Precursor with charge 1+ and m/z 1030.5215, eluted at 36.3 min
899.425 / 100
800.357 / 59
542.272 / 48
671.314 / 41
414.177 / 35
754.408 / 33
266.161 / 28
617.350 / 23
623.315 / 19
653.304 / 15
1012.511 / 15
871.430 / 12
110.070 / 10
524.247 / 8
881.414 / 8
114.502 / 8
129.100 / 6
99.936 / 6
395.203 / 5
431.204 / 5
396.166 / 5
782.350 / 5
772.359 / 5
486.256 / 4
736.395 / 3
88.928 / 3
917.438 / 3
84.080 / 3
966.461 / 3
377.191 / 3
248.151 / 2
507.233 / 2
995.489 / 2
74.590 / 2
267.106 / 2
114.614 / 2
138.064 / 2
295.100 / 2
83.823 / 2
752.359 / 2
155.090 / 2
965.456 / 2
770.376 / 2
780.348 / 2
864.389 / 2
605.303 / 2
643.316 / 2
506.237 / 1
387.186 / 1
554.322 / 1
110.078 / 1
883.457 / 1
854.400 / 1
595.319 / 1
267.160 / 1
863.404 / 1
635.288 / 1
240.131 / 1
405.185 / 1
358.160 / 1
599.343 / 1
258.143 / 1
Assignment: FEHKEEVL
Est. probability: 0.99
Modifications: none
Intensity explained: 82%
Bond coverage: 7 of 7
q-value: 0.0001
Observed mass: 1029.514 Da
Residues the ladder does not order: none
Assignments: 84.080: imm K-NH3, 110.070: imm H, 258.143: KE internal, 266.161: HK internal, 358.160: EEV internal, 377.191: EHK-H2O internal, 387.186: KEE internal, 395.203: EHK internal, 414.177: b3, 486.256: KEEV internal, 524.247: EHKE internal, 542.272: b4, 599.343: y5-H2O, 617.350: y5, 643.316: a5, 653.304: b5-H2O, 671.314: b5, 736.395: y6-H2O, 754.408: y6, 772.359: a6, 782.350: b6-H2O, 800.357: b6, 871.430: a7, 881.414: b7-H2O, 883.457: y7, 899.425: b7, 1012.511: p-H2O

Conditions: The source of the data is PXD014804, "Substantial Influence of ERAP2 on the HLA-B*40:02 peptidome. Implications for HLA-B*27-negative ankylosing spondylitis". organism=Homo sapiens. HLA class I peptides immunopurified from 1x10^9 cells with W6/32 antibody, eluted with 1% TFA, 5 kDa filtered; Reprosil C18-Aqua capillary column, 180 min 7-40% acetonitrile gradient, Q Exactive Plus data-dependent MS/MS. The sample: strain: HMy2.C1R transfected with HLA-B*40:02; material: B lymphoblastoid cells; extract: HLA class I-bound peptides (W6/32 immunoaffinity, acid elution). Data were acquired on peptides that had not been treated with a protease. Method used for fragmentation: HCD.